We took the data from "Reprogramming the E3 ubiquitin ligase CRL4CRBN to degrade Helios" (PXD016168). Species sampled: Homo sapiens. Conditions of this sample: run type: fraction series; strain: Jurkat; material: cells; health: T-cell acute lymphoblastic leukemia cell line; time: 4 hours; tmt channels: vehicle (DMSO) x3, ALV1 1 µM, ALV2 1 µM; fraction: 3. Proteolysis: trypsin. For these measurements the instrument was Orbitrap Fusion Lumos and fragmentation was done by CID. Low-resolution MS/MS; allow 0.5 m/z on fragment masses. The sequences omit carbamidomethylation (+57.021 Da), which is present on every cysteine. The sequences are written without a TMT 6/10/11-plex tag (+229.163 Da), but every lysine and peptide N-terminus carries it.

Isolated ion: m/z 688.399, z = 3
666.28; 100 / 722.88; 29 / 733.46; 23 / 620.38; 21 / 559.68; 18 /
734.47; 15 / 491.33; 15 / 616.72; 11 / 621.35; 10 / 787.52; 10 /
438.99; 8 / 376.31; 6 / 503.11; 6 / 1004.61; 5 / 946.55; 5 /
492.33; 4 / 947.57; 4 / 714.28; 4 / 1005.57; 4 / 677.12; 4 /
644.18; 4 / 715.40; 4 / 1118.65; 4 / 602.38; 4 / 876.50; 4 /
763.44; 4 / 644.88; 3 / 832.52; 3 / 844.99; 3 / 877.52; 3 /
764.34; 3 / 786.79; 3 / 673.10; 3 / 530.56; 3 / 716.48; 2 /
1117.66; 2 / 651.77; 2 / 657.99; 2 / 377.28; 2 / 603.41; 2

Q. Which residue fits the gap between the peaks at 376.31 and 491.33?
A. Between the peaks lies a gap of 115.02, matching aspartate (D), for which the residue mass is 115.03.

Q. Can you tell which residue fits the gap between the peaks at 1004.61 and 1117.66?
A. Difference 113.05, in line with leucine or isoleucine (L/I) (residue mass 113.08).

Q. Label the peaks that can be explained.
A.
376.31	y1 +K
491.33	y2 +D
620.38	y3 +E
733.46	y4 +I
832.52	y5 +V
946.55	y6 +N
530.56	y7(2+) +I
763.44	b5
876.50	b6 +L
438.99	b6(2+)
1004.61	b7 +Q
1117.66	b8 +I
559.68	b8(2+)
616.72	b9(2+) +N
666.28	b10(2+) +V
722.88	b11(2+) +I
602.38	y3-18
377.28	y1 M+1
492.33	y2 M+1
603.41	y3-18 M+1
621.35	y3 M+1

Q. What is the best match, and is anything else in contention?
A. ALDYALQINVIEDK, 0.99

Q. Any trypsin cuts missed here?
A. Missed cleavages: none.